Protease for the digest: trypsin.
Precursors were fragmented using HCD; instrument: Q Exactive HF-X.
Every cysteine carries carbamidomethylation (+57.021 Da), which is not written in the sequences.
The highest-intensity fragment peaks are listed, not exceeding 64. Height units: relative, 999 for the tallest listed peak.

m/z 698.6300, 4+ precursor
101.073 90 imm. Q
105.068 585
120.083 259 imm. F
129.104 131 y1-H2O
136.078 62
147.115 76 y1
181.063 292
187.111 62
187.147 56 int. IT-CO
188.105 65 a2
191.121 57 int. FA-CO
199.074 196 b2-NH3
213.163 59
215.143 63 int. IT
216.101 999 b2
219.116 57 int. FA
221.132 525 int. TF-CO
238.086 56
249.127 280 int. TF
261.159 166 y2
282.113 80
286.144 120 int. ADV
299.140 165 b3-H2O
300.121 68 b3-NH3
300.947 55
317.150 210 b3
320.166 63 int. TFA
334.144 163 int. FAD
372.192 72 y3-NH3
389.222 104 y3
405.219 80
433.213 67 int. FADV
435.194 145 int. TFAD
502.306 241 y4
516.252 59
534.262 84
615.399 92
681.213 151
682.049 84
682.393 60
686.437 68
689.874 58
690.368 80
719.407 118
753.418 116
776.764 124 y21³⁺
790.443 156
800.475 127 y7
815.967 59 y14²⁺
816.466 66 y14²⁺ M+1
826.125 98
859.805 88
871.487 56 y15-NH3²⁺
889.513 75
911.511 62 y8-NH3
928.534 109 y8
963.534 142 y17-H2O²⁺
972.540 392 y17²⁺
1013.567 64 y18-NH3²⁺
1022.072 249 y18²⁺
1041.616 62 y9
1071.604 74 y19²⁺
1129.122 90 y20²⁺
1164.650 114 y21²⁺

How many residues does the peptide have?
Number of residues: 25.

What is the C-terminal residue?
Lysine [K].

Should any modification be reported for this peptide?
No modifications to list.

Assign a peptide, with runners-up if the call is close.
SQTFADVVGQQHITHTLQNAILQNK (prob. 99%)

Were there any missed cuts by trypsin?
Zero.